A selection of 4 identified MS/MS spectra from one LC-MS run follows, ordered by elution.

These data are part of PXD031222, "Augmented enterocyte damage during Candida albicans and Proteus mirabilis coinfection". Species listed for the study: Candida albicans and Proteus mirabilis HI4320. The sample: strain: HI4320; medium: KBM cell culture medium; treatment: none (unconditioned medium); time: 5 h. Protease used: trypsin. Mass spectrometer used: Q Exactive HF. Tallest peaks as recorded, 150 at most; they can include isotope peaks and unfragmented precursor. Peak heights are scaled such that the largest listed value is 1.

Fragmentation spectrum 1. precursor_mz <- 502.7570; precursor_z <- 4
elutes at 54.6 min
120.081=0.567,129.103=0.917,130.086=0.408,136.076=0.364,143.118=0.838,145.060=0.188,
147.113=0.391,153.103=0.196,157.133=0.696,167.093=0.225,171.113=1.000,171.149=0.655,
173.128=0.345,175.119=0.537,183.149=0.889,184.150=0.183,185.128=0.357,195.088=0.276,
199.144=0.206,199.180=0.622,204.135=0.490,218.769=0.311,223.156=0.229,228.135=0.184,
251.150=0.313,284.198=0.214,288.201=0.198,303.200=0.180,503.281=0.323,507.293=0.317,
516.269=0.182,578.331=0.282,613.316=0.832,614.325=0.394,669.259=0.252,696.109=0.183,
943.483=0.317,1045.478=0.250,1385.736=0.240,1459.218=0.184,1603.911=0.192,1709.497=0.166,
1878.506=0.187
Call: VALLSGGGSGHEPMHAGFVGK (90%)
Mods: none | Chemical formula: C88H138N26O26S | Calculated mass: 2006.9996 Da | Mass error: -0.4 ppm | Bond coverage: 8 of 20 | Measured neutral mass: 2006.999 Da
Labelled peaks:
imm(F)	120.08
y1-H2O	129.10
y1-NH3	130.09
a2	143.12
y1	147.11
b2-H2O	153.10
b2	171.11
y2	204.14
b3	284.20
y3	303.20
y5	507.29
y6	578.33
y9	943.48

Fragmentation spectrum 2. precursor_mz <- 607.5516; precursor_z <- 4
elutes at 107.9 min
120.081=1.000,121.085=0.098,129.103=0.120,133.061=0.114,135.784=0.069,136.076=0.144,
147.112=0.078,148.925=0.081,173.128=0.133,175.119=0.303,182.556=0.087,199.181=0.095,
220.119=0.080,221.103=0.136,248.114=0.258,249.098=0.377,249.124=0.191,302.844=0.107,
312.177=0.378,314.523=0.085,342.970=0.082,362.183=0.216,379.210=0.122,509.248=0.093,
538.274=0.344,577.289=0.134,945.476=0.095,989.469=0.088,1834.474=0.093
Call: QHLFSIDDEQLRPYFPEHR (90%)
Mods: none | Chemical formula: C110H159N31O32 | Calculated mass: 2426.1767 Da | Mass error: +0.2 ppm | Bond coverage: 4 of 18 | Measured neutral mass: 2426.177 Da
Labelled peaks:
imm(F)	120.08
imm(F) isotope	121.09
imm(Y)	136.08
y1	175.12
b2-H2O	248.11
b2-NH3	249.10
y2	312.18
b3-NH3	362.18
b3	379.21
b4-NH3	509.25
y4	538.27

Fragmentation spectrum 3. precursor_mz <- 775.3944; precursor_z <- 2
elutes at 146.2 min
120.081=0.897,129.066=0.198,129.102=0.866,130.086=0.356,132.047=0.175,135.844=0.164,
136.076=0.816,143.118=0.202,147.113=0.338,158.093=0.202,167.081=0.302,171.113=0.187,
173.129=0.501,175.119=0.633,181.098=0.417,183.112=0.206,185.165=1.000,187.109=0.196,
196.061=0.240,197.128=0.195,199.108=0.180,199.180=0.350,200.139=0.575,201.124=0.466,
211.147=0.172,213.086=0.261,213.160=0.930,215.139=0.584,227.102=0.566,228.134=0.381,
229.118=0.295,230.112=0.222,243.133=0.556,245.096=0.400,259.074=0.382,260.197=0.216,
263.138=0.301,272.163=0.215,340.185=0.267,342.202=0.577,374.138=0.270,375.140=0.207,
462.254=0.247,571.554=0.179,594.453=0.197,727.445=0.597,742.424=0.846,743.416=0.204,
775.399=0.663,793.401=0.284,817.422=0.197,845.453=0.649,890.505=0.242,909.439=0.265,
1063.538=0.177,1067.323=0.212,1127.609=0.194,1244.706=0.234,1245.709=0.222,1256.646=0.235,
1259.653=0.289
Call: M(+15.99)PELPELVYDSLK (90%)
Mods: oxidation on M1 | Chemical formula: C70H112N14O23S | Calculated mass: 1548.7745 Da | Mass error: -0.2 ppm | Bond coverage: 5 of 12 | Measured neutral mass: 1548.774 Da
Labelled peaks:
y1-H2O	129.10
y1-NH3	130.09
imm(Y)	136.08
y1	147.11
b2-CH4SO	181.10
b2	245.10
y2	260.20
b3	374.14
y4	462.25
precursor 2+	775.40

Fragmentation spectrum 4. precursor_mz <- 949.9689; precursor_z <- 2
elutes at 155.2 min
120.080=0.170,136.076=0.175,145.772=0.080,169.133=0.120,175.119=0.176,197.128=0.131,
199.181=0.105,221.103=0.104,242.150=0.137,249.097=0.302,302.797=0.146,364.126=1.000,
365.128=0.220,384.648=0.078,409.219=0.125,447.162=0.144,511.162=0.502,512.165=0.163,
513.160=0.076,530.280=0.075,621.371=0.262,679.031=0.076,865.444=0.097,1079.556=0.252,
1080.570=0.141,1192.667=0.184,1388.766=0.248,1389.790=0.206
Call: (-17.03)-QHDM(+15.99)PVLTIEDLVAYR (99%)
Mods: cyclisation to pyroglutamate on the N-terminus and oxidation on M4 | Chemical formula: C84H131N21O27S | Calculated mass: 1897.9244 Da | Mass error: -0.6 ppm | Bond coverage: 9 of 15 | Measured neutral mass: 1897.923 Da
Labelled peaks:
imm(Y)	136.08
internal-PV-CO	169.13
y1	175.12
internal-PV	197.13
a2	221.10
b2	249.10
b3	364.13
b3 isotope	365.13
y3	409.22
b4-CH4SO	447.16
b4	511.16
b4 isotope	512.17
y5	621.37
y7	865.44
y9	1079.56
y10	1192.67
y12	1388.77